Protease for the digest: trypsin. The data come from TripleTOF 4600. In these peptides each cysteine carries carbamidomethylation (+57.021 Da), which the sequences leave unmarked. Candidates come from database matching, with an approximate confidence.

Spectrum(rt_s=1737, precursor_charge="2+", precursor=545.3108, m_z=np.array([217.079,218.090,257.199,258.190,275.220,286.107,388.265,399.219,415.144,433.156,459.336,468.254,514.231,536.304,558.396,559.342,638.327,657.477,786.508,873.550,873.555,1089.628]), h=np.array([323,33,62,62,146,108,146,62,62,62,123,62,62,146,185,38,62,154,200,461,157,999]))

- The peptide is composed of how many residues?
  Peptide length = 10 residues.

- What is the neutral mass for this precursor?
  1088.607 Da, where the mass equals 2 times (m/z − 1.00728).

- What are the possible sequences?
  SESEVVAIKK 0.99

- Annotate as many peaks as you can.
  - y8+, 873.550
- b2+, 217.079
- y7+, 786.508
- y5+, 558.396
- y6+, 657.477
- p-H2O++, 536.304
- y4+, 459.336
- b3-H2O+, 286.107
- y2-H2O+, 257.199
- b4-H2O+, 415.144
- b4+, 433.156

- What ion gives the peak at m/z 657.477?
  m/z 657.477 is due to y6+, that is, the last 6 residues (VVAIKK), charge 1+.

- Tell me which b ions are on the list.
  b2 and b4.

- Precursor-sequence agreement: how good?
  By calculation the m/z is 545.3111, which means an error of -0.6 ppm.

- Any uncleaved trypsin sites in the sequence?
  Total missed: 1 (after K9).